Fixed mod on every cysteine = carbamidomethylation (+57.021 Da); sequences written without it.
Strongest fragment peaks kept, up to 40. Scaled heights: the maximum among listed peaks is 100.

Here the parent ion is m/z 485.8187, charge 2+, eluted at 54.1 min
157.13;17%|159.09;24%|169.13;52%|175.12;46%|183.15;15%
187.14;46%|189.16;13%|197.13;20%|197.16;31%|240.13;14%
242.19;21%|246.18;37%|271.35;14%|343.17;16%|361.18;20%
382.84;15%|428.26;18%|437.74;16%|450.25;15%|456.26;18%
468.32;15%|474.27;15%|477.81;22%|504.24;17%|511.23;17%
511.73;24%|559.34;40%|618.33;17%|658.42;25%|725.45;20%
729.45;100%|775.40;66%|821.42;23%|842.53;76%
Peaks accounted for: 729.45 is y7, 842.53 is y8, 559.34 is y5, 246.18 is y2, 658.42 is y6, 242.19 is b2, 725.45 is b7
Proposed peptide: KLAVALEVK (99%)
Molecular formula: C45H83N11O12 | Precursor error: +0.6 ppm | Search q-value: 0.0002 | Protein's organism: Aquifex aeolicus | Neutral mass: 969.623 Da | Order not shown by the fragments: A5-E7, V8-K9

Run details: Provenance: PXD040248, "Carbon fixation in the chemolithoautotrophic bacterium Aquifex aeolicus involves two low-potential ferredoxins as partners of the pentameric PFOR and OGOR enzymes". The sample analysed here came from Aquifex aeolicus. Recorded for this sample: strain: VF5; material: cells; medium: SME mineral medium with H2/CO2 and thiosulfate; time: late exponential phase; extract: soluble fraction. Protease: trypsin. Instrument and fragmentation method: Q Exactive, HCD.